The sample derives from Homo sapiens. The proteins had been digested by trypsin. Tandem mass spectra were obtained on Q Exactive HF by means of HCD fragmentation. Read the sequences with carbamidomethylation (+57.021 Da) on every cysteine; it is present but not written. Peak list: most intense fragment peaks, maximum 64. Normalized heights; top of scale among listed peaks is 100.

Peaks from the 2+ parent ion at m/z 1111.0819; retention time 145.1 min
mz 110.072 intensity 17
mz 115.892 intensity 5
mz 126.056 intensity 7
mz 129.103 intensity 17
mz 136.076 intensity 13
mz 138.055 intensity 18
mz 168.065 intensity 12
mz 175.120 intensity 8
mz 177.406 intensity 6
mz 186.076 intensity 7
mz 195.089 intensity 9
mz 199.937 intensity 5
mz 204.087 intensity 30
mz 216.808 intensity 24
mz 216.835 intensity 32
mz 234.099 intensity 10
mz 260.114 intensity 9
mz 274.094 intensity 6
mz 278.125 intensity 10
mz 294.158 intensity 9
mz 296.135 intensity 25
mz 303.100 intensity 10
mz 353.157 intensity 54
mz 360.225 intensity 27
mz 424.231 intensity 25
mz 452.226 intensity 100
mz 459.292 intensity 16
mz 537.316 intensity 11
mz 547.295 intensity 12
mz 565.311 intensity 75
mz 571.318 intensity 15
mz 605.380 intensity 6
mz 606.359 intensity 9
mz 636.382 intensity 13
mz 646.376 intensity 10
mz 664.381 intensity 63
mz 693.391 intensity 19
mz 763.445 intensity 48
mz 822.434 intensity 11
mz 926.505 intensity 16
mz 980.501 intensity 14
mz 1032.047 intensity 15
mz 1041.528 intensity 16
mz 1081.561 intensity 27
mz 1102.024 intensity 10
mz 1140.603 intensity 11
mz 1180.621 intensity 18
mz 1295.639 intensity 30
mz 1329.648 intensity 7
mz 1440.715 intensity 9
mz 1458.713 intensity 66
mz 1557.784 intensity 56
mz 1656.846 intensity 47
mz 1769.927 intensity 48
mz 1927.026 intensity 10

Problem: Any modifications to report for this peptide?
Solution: None to report.

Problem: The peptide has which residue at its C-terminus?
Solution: Lysine (K).

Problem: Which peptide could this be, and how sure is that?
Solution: GTHGVIVVYDVTSAESFVNVK (0.99)

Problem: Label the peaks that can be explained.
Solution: 110.072 [Imm-H]; 129.103 [y1-H2O]; 136.076 [Imm-Y]; 195.089 [internal HG]; 278.125 [b3-H2O]; 294.158 [internal HGV]; 296.135 [b3]; 353.157 [b4]; 360.225 [y3]; 424.231 [a5]; 452.226 [b5]; 459.292 [y4]; 537.316 [a6]; 547.295 [b6-H2O]; 565.311 [b6]; 606.359 [y5]; 636.382 [a7]; 646.376 [b7-H2O]; 664.381 [b7]; 693.391 [y6]; 763.445 [b8]; 822.434 [y7]; 926.505 [b9]; 980.501 [y9]; 1032.047 [y19++]; 1041.528 [b10]; 1081.561 [y10]; 1140.603 [b11]; 1180.621 [y11]; 1295.639 [y12]; 1440.715 [y13-H2O]; 1458.713 [y13]; 1557.784 [y14]; 1656.846 [y15]; 1769.927 [y16]

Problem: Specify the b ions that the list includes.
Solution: b3, b4, b5, b6, b7, b8, b9, b10 and b11.

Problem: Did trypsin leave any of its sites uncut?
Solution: Missed cleavages: none.

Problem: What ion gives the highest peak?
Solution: At m/z 452.226 the ion is b5, which denotes the first 5 residues (GTHGV), charge 1+.

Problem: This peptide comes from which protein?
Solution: Ras-related protein Rab-35 (RAB35, Q15286), residues 80 to 100.